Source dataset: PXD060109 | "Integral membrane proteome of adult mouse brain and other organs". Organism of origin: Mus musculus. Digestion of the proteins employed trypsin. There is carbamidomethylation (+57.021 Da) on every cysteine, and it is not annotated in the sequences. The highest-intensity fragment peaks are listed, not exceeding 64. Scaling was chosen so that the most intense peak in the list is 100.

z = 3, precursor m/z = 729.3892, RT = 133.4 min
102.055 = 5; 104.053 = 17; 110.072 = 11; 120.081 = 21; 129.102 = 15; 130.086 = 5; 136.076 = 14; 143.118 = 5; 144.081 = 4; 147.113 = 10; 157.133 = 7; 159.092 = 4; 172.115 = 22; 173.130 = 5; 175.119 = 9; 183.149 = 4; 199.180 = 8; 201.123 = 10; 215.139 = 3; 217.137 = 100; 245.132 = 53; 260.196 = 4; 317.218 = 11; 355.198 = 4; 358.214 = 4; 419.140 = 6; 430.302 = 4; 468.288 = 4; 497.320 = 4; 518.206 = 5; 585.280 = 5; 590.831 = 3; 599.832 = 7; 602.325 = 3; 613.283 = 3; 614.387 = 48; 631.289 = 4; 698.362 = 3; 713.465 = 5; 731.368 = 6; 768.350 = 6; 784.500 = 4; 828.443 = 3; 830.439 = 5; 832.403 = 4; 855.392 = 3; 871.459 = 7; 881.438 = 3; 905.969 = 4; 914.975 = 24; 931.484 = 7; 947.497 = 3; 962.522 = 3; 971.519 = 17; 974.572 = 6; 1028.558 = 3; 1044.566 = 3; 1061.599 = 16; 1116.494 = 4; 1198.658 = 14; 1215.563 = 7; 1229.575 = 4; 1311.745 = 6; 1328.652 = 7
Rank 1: MLISSEDVLHSW(+3.99)AVPSLGLK
Probability correct: 0.90
Modified residues: oxidation to kynurenine on W12; Elemental formula: C98H160N24O30S; Theoretical neutral mass: 2185.1453 Da; Observed mass: 2185.146 Da; Residues whose order the peaks leave open: M1-L2, S5-V8, A13-V14, P15-S16
Labelled peaks: 217.137 -> a2, 245.132 -> b2, 614.387 -> y6, 914.975 -> y17++, 104.053 -> Imm-M, 971.519 -> y18++, 1061.599 -> y10, 129.102 -> y1-H2O, 1198.658 -> y11, 110.072 -> Imm-H, 317.218 -> y3, 147.113 -> y1, 201.123 -> internal IS, 871.459 -> y16++, 599.832 -> y11++, 1311.745 -> y12, 974.572 -> y9, 419.140 -> internal SSED, 173.130 -> internal IS-CO, 130.086 -> y1-NH3, 102.055 -> Imm-E, 784.500 -> y8, 358.214 -> b3, 905.969 -> y17-H2O++, 260.196 -> y2, 355.198 -> internal AVPS, 430.302 -> y4, 159.092 -> Imm-W, 1044.566 -> y10-NH3, 590.831 -> y11-H2O++